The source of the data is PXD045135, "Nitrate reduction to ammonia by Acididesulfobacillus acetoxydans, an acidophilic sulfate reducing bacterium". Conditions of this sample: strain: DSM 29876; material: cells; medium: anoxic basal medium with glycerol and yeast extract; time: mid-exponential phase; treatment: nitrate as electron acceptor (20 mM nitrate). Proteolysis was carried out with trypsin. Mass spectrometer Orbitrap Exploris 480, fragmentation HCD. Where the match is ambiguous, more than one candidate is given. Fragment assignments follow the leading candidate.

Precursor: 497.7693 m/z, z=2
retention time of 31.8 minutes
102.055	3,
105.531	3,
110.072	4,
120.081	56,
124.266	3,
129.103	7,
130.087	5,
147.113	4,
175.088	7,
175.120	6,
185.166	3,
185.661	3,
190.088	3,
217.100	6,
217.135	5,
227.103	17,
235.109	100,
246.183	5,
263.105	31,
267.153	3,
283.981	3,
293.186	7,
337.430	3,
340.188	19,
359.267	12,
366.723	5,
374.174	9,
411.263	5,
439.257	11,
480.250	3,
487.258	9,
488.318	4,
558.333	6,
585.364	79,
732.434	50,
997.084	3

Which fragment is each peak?
y1 +K (147.113); y2 +V (246.183); y3 +I (359.267); y5 +PE (585.364); y5^2 (293.186); y6 +F (732.434); y6^2 (366.723); b2 +DF (263.105); y1-H2O (129.103); y1-NH3 (130.087); a2 (235.109); PE internal (227.103); PEI internal (340.188); FPE internal (374.174); PEIV internal (439.257); FPEI internal (487.258); immonium E (102.055); immonium F (120.081)

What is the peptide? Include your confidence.
  DFFPEIVK (confidence 0.99)

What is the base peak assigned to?
The peak at m/z 235.109 comes from a2, that is, the first 2 residues (DF), charge 1+, minus CO.